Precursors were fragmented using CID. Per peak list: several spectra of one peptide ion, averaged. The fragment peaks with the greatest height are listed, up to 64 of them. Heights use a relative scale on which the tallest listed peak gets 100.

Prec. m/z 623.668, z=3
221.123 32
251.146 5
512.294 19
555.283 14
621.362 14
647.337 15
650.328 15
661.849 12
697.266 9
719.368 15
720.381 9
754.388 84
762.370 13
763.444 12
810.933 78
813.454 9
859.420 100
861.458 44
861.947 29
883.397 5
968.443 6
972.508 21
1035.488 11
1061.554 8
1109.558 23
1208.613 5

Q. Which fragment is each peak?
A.
* 221.123 = a2
* 251.146 = int(HL)
* 555.283 = y9(2+)
* 647.337 = y5
* 754.388 = y13(2+)
* 762.370 = y6
* 810.933 = y14(2+)
* 859.420 = y7
* 861.458 = y15(2+)
* 861.947 = b15(2+)
* 972.508 = y8
* 1109.558 = y9
* 1208.613 = y10

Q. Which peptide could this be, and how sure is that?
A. FTLADLVHLPN[Deamidated]SHYIK
Posterior probability: 0.99

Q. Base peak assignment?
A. At m/z 859.420 the ion is y7, which denotes the last 7 residues (PNSHYIK), charge 1+.

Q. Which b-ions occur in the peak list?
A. b15.

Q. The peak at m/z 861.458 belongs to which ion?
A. The ion y15(2+) accounts for m/z 861.458: the last 15 residues (TLADLVHLPNSHYIK), charge 2+.